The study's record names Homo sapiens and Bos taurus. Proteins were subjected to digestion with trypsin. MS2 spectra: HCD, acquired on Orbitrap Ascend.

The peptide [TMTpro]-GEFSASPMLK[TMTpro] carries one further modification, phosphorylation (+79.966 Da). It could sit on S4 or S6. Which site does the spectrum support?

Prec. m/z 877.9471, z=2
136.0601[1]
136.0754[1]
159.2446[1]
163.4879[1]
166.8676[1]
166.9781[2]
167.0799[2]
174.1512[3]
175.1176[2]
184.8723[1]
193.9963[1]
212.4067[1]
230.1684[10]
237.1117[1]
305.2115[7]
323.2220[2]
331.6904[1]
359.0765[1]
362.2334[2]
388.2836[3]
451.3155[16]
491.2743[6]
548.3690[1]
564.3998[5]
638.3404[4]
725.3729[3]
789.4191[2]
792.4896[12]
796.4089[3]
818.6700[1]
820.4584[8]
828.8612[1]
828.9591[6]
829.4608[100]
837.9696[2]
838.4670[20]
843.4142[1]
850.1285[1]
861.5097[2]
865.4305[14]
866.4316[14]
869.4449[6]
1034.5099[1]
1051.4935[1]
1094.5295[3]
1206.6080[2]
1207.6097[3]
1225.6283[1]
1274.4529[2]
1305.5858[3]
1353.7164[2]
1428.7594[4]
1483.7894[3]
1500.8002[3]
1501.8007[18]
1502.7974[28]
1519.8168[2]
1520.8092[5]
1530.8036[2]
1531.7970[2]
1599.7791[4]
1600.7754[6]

The answer is S6, corresponding to [TMTpro]-GEFSAS[Phospho]PMLK[TMTpro]. Agreement with b(4) at 725.3729 and b(5) at 796.4089 is found for S6 but not for S4.

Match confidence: 99%
Peaks accounted for: intact tag (305.2115); b(1) (362.2334); y(1) (451.3155); b(2) (491.2743); y(2) (564.3998); b(3) (638.3404); b(4) (725.3729); y(4) (792.4896); b(5) (796.4089); precursor-H3PO4(2+) (828.9591); y(5)-H3PO4 (861.5097); b(6)-H3PO4 (865.4305); b(6)-H3PO4+i (866.4316); b(9)-H3PO4 (1206.6080)